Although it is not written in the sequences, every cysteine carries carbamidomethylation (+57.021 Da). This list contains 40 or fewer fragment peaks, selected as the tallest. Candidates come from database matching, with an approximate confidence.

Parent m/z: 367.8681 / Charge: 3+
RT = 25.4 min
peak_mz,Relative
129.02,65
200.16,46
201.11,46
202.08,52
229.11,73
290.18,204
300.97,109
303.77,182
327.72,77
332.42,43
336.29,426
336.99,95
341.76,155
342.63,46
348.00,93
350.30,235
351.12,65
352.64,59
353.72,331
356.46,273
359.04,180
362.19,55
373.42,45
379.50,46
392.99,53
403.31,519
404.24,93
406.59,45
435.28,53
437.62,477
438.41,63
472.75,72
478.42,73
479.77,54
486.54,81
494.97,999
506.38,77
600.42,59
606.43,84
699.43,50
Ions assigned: 229.11 (b_2); 290.18 (y_2); 300.97 (b_5 2+); 350.30 (b_6 2+); 373.42 (y_6 2+); 403.31 (y_3); 404.24 (y_3 13C); 437.62 (y_7 2+); 494.97 (y_8 2+); 600.42 (b_5); 699.43 (b_6)
Top hit: LDKENVLDR
Confidence: 0.99
Other possibilities: -
Formula: C46H80N14O17
Calculated monoisotopic mass: 1100.5826 Da
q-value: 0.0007
Organism: Mus musculus
Neutral mass: 1100.582 Da
Order not shown by the fragments: E4-N5, D8-R9

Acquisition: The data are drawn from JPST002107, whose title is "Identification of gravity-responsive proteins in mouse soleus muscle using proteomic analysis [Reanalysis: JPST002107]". The sample originates from Mus musculus. The sample: strain: C57BL/6J; material: soleus muscle; treatment: hindlimb unloading. Digested with trypsin. Acquisition instrument: LTQ Orbitrap Elite. Low-resolution MS/MS; allow 0.5 m/z on fragment masses.